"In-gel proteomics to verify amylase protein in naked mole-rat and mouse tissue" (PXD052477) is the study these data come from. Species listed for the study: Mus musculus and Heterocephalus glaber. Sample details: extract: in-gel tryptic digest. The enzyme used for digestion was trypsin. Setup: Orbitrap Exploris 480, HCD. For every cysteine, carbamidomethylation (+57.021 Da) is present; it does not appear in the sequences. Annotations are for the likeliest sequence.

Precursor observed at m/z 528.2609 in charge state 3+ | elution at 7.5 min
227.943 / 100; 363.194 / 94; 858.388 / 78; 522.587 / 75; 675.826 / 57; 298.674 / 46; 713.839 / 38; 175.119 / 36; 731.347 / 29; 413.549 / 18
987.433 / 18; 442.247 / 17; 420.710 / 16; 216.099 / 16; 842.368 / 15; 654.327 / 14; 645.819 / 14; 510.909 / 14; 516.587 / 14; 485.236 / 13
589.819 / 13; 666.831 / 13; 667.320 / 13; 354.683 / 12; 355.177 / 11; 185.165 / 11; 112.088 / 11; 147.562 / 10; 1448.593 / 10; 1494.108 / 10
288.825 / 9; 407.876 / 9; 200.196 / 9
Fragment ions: {"175.119": "y1 +R", "298.674": "y4++ +HQR", "363.194": "y5++ +E", "420.710": "y6++ +D", "485.236": "y7++ +E", "413.549": "y9+++ +LR", "216.099": "b2 +SQ", "858.388": "b7", "987.433": "b8 +E", "442.247": "y3-NH3", "354.683": "y5-NH3++", "675.826": "y10-NH3++", "522.587": "prec-NH3+++", "112.088": "imm R-NH3"}
Peptide call: SQELREDEHQRR
ID confidence: firm, 99%
Modified residues: none | Error: +0.1 ppm | Residues whose order the peaks leave open: S1-Q2, L4-R5, H9-R11